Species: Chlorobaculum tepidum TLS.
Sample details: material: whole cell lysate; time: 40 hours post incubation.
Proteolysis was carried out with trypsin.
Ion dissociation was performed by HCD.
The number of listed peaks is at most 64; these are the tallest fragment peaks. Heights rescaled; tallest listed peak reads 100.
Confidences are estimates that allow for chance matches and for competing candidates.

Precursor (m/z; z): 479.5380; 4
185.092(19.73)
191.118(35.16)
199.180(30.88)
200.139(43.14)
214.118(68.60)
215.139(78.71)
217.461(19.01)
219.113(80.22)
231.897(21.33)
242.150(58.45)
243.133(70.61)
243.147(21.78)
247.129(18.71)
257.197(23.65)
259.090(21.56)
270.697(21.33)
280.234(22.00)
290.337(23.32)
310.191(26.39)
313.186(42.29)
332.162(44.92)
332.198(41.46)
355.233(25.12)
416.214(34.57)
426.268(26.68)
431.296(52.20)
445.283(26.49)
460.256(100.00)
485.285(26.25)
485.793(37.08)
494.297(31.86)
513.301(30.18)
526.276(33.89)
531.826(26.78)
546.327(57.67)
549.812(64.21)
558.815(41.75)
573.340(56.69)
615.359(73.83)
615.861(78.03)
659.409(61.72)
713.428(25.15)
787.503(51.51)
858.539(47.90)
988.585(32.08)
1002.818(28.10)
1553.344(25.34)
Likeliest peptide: FAIQLLLEEAKLDGVKK
Estimated confidence: high
Modified residues: none
Precursor mass error: +2.0 ppm
Protein: Bacteriochlorophyllide d C-20 methyltransferase (bchU, Q8KGE0)
Observed mass: 1914.123 Da
Peak annotations: {"431.30": "y4", "546.33": "y5", "659.41": "y6", "787.50": "y7", "858.54": "y8", "494.30": "y9^2+", "558.82": "y10^2+", "615.36": "y11^2+", "219.11": "b2", "332.20": "b3", "460.26": "b4", "573.34": "b5", "257.20": "y2-H2O", "485.29": "y9-H2O^2+", "549.81": "y10-H2O^2+", "191.12": "a2", "200.14": "int. AK", "215.14": "int. LE-CO", "242.15": "int. IQ", "243.13": "int. LE", "259.09": "int. EE", "313.19": "int. AIQ", "355.23": "int. IQL", "426.27": "int. AIQL", "615.86": "y11^2+ isotope"}